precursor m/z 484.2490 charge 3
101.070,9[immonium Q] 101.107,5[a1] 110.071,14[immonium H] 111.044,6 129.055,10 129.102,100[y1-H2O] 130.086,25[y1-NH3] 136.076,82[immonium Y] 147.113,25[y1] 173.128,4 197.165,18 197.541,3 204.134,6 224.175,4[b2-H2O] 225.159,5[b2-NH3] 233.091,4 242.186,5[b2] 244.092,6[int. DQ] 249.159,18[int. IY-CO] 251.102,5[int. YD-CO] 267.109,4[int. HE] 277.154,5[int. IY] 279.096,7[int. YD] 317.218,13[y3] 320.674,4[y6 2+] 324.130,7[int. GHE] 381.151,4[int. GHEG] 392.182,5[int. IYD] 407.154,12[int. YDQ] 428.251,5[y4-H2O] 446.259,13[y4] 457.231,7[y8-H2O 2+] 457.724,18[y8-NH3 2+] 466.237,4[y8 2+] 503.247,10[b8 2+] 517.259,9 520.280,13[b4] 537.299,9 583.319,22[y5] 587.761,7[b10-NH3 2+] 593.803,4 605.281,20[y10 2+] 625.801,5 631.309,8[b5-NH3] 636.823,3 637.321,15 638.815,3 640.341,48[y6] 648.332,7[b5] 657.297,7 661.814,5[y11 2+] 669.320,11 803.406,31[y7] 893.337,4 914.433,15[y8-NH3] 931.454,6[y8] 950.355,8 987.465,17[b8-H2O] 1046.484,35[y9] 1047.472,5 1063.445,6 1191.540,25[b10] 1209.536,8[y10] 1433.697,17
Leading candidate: KIYDQYGHEGLK, probability 0.99
Molecular formula: C66H99N17O20 | Monoisotopic mass: 1449.7252 Da | Precursor mass error: -0.0 ppm | Cleavages seen: 11 of 11 | Protein's organism: Sordaria macrospora | Measured neutral mass: 1449.725 Da

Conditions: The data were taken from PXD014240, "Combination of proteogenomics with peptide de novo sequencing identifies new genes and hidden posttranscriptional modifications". organism=Sordaria macrospora. Experimental condition: strain: R19027 (wild type); genotype: wild type; genome: PRJNA391581; material: mycelium; time: 7 days; medium: BMM liquid medium; method: trypsin digestion, pH 8. Proteolysis was carried out with trypsin.